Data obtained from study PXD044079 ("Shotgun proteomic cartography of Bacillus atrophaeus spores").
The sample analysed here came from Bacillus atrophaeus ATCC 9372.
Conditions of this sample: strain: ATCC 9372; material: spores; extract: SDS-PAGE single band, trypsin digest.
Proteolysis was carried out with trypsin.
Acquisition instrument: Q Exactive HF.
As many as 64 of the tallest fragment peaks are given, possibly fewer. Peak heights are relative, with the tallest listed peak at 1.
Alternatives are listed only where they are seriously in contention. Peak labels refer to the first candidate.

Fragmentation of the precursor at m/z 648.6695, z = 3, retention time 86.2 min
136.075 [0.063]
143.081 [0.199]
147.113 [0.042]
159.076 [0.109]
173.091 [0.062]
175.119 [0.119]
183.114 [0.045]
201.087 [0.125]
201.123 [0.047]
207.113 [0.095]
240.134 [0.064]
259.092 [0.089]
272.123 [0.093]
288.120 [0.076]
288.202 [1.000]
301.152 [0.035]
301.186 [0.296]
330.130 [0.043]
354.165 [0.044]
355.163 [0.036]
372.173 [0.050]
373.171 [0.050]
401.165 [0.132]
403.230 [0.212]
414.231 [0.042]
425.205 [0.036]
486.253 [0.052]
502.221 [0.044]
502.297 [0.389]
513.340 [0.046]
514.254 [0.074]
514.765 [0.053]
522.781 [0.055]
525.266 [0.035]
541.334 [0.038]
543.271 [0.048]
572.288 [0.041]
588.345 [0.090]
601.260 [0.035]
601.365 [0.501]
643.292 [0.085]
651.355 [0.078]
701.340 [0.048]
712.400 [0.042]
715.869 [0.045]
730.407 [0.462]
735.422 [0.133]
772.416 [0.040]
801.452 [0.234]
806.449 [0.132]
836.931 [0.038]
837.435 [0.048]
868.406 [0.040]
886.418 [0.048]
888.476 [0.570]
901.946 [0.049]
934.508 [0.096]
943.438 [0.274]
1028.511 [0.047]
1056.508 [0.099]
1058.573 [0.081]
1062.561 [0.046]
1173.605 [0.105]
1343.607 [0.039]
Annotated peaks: y1 +R 175.12, y2 +L 288.20, y3 +D 403.23, y4 +V 502.30, y5 +V 601.37, y5++ 301.19, y6 +E 730.41, y7 +A 801.45, y8 +S 888.48, y10 +GI 1058.57, y11 +D 1173.61, y12++ +K 651.36, y13++ +E 715.87, y14++ +L 772.42, y15++ +E 836.93, b2 +AA 143.08, b3 +E 272.12, b4 +E 401.17, b5 +L 514.25, b6 +E 643.29, b8 +KD 886.42, b9 +G 943.44, b10 +I 1056.51, b11++ +S 572.29, y6-H2O 712.40, b8-H2O 868.41, a4 373.17, a5 486.25, int SA 159.08, int AE-CO 173.09, int IS-H2O 183.11, int AE 201.09, int IS 201.12, int EE 259.09, int SAE 288.12, int KDG 301.15, int AEE 330.13, int EEL-H2O 354.17, int EEL 372.17, int KDGI 414.23, y15++ 13C 837.44
Call: AAEELEKDGISAEVVDLR
Probability: 0.99
Molecular formula: C82H138N22O32; Calculated mass: 1942.9848 Da; Error: +1.0 ppm; Bond coverage: 16 of 17; Species: Bacillus atrophaeus; Order taken from the database: none